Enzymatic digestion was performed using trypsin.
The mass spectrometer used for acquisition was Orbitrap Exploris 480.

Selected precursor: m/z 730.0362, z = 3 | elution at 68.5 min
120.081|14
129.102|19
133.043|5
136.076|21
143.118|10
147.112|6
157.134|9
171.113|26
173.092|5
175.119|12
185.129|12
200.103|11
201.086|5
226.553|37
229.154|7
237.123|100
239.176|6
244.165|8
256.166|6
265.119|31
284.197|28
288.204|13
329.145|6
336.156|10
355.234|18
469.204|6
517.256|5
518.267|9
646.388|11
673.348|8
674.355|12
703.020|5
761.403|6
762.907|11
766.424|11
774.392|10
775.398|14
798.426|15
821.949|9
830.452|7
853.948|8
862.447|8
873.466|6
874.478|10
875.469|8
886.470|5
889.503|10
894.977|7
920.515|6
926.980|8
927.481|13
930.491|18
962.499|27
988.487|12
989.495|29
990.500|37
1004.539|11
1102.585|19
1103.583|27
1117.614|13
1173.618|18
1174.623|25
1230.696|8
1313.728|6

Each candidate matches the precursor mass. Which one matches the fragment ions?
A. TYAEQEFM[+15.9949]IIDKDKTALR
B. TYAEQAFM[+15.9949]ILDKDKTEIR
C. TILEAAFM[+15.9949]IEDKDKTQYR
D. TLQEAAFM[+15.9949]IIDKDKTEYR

B. Matched b and y ions: 8 for A, 15 for B, 1 for C and 1 for D.

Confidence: 99%
Fragment ions: 175.119 [y(1)]; 288.204 [y(2)]; 646.388 [y(5)]; 761.403 [y(6)]; 889.503 [y(7)]; 1004.539 [y(8)]; 1117.614 [y(9)]; 1230.696 [y(10)]; 762.907 [y(12)(2+)]; 798.426 [y(13)(2+)]; 862.447 [y(14)(2+)]; 926.980 [y(15)(2+)]; 962.499 [y(16)(2+)]; 265.119 [b(2)]; 336.156 [b(3)]; 766.424 [y(13)-CH4SO(2+)]; 830.452 [y(14)-CH4SO(2+)]; 853.948 [y(14)-NH3(2+)]; 894.977 [y(15)-CH4SO(2+)]; 930.491 [y(16)-CH4SO(2+)]; 237.123 [a(2)]; 329.145 [int. AEQ]; 120.081 [immonium F]; 136.076 [immonium Y]; 927.481 [y(15)(2+) M+1]